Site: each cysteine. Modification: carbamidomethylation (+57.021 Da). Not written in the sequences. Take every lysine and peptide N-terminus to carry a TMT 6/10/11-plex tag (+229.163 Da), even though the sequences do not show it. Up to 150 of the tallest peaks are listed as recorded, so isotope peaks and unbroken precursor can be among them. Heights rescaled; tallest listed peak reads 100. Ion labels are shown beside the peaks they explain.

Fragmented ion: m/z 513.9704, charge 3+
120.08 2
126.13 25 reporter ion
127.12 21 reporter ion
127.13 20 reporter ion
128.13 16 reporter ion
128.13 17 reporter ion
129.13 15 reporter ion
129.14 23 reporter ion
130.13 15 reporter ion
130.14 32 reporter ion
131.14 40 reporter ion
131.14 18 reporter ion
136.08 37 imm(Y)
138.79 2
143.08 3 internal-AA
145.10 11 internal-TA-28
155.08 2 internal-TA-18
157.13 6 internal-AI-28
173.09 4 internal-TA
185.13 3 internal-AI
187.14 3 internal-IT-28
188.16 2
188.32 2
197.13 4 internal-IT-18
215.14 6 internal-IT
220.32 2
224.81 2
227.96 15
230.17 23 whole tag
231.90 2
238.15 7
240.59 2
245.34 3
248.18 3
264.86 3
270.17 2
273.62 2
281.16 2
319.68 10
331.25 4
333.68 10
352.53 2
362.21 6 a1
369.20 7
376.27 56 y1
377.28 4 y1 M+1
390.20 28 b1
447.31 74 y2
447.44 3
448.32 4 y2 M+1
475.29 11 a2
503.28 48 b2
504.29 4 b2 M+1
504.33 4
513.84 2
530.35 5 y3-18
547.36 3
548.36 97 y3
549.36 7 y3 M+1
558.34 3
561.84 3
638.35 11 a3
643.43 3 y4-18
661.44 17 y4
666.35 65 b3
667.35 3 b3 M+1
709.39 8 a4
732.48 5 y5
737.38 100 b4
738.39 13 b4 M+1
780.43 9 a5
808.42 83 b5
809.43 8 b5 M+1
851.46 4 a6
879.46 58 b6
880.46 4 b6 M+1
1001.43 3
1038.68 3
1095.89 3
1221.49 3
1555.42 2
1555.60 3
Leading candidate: CLYAAAITAK, near certain
Monoisotopic mass: 1538.8896 Da; Precursor error: -0.2 ppm; Protein: Eukaryotic translation elongation factor 2 (eEF2, P13060); Position in protein: 714-723; Organism: Drosophila melanogaster; Observed mass: 1538.889 Da; Order not fixed by the main ion series: none

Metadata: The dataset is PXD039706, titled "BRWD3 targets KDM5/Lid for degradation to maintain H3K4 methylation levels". Sample organism: Drosophila melanogaster. Sample conditions: material: embryos; time: 18-24 h after egg laying; extract: anti-HA immunoprecipitation; mixed conditions: BRWD3-HA IP and Oregon-R control IP, 3 replicates each. Proteins were cut into peptides with trypsin. Mass spectrometer Orbitrap Fusion, fragmentation HCD.